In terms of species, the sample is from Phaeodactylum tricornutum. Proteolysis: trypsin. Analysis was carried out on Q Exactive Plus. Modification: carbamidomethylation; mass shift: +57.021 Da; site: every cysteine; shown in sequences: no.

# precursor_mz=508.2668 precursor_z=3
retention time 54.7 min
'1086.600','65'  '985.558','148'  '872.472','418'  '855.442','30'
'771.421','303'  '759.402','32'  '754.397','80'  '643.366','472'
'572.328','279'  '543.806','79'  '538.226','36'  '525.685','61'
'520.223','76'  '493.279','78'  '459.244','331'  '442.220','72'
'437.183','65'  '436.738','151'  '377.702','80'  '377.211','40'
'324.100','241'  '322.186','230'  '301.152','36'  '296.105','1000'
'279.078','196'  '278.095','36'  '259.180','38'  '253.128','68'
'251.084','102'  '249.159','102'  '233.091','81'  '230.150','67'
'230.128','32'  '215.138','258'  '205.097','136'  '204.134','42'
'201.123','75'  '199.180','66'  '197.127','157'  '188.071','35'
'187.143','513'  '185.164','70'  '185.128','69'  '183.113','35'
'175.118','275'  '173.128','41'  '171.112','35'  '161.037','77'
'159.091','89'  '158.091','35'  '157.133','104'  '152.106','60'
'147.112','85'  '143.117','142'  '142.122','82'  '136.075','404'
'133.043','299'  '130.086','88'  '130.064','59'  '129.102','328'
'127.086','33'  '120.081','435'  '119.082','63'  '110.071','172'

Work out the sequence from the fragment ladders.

Charge 3+ and m/z 508.2668 put the neutral mass of the precursor at 1521.779 Da.

y ladder, starting at 19.018 for water plus a proton, read from the C-terminus:
y1 175.118: +156.100 = R
y2 322.186: +147.068 = F
y3 459.244: +137.058 = H
y4 572.328: +113.084 = L/I
y5 643.366: +71.038 = A
y6 771.421: +128.055 = Q
y7 872.472: +101.051 = T
y8 985.558: +113.086 = L/I
y9 1086.600: +101.042 = T
Step from the final y ion to the whole peptide (MH+): 436.19 = a stretch of undetermined residues

Stepping through the b ions from the N-terminus, beginning from a proton (1.007):
b2 324.100: +323.093 = maybe C(+57.02) + Y; order not shown
b3 437.183: +113.083 = L/I
b4 538.226: +101.043 = T

What the steps support is {323.093}LTLTQALHFR; they leave the rest open. L is written for L/I.

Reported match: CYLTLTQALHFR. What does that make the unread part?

The gap of 323.093 is C[+57.0215]Y, calculated 323.094.
The whole peptide comes to 1521.776 Da, against 1521.779 measured.

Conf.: 99%
What each peak is: 110.071 (Imm-H); 120.081 (Imm-F); 133.043 (a1); 136.075 (Imm-Y); 157.133 (internal AL-CO); 158.091 (y1-NH3); 175.118 (y1); 185.128 (internal AL); 187.143 (internal LT-CO); 197.127 (internal LT-H2O); 215.138 (internal LT); 230.128 (y3++); 296.105 (a2); 301.152 (internal TQA); 322.186 (y2); 324.100 (b2); 377.702 (y6-NH3++); 436.738 (y7++); 437.183 (b3); 442.220 (y3-NH3); 459.244 (y3); 493.279 (y8++); 520.223 (b4-H2O); 538.226 (b4); 543.806 (y9++); 572.328 (y4); 643.366 (y5); 754.397 (y6-NH3); 771.421 (y6); 855.442 (y7-NH3); 872.472 (y7); 985.558 (y8); 1086.600 (y9)